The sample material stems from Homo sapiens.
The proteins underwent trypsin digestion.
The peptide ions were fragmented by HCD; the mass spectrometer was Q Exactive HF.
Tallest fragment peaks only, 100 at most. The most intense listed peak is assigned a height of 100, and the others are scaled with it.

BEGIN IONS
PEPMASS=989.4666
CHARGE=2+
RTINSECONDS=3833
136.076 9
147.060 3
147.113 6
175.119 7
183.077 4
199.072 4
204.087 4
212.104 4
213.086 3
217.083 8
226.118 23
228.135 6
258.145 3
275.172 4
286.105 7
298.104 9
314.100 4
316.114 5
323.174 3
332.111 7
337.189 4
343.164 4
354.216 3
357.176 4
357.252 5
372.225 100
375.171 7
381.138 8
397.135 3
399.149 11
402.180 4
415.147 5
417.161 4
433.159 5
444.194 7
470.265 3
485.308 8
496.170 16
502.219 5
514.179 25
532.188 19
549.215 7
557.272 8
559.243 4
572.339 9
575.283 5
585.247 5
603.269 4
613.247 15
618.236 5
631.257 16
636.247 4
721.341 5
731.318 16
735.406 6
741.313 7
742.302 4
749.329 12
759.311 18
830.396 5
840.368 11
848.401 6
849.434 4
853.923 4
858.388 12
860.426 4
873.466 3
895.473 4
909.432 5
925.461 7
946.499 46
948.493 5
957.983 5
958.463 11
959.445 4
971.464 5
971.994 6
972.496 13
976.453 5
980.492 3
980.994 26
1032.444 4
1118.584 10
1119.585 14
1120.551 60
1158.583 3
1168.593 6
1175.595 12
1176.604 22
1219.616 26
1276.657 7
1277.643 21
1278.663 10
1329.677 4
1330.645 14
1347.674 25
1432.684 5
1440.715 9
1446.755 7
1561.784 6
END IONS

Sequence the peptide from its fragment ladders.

Taking the precursor at m/z 989.4666 with its charge of 2+, we get a neutral mass of 1976.919 Da.

For the y series, read from the C-terminus and start from water plus a proton (19.018):
y1 147.113: +128.095 = K
y2 275.172: +128.059 = Q
y3 372.225: +97.053 = P
y4 485.308: +113.083 = L/I
y5 572.339: +87.031 = S
y6 735.406: +163.067 = Y
y7 849.434: +114.028 = N
y8 946.499: +97.065 = P
y9 1120.551: +174.052 = C(+71.04)
y10 1219.616: +99.065 = V
y11 1347.674: +128.058 = Q
y12 1446.755: +99.081 = V
y13 1561.784: +115.029 = D
Difference between MH+ and the last y ion: 416.14 = an unread stretch

In the b series, reading runs from the N-terminus and begins at a proton (1.007):
b ion 316.114: +315.107 = a gap that fits E + W (order open)
b ion 417.161: +101.047 = T
b ion 532.188: +115.027 = D
b ion 631.257: +99.069 = V
b ion 759.311: +128.054 = Q
b ion 858.388: +99.077 = V
b ion 1032.444: +174.056 = C(+71.04)

These steps get as far as [315.107 Da]TDVQVC(pam)PNYSLPQK, leaving the gaps open. L stands for leucine or isoleucine, which have the same mass.

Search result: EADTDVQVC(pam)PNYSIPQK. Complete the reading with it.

315.107 = EAD (calculated 315.107)
Its calculated mass is 1976.915 Da, and the precursor gives 1976.919.

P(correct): 0.99
Explained peaks: 136.076: imm. Y, 147.113: y(1), 183.077: b(2)-H2O, 199.072: DT-H2O internal, 212.104: PN internal, 217.083: DT internal, 226.118: PQ internal, 228.135: VQ internal, 258.145: y(2)-NH3, 275.172: y(2), 298.104: b(3)-H2O, 314.100: DTD-H2O internal, 316.114: b(3), 332.111: DTD internal, 343.164: DVQ internal, 354.216: y(3)-H2O, 372.225: y(3), 399.149: b(4)-H2O, 402.180: QVC(pam) internal, 417.161: b(4), 485.308: y(4), 514.179: b(5)-H2O, 532.188: b(5), 549.215: C(pam)PNY internal, 572.339: y(5), 575.283: PNYSI internal, 613.247: b(6)-H2O, 631.257: b(6), 731.318: a(7), 735.406: y(6), 741.313: b(7)-H2O, 742.302: b(7)-NH3, 759.311: b(7), 830.396: a(8), 840.368: b(8)-H2O, 849.434: y(7), 858.388: b(8), 946.499: y(8), 1032.444: b(9), 1120.551: y(9), 1219.616: y(10), 1329.677: y(11)-H2O, 1330.645: y(11)-NH3, 1347.674: y(11), 1446.755: y(12), 1561.784: y(13)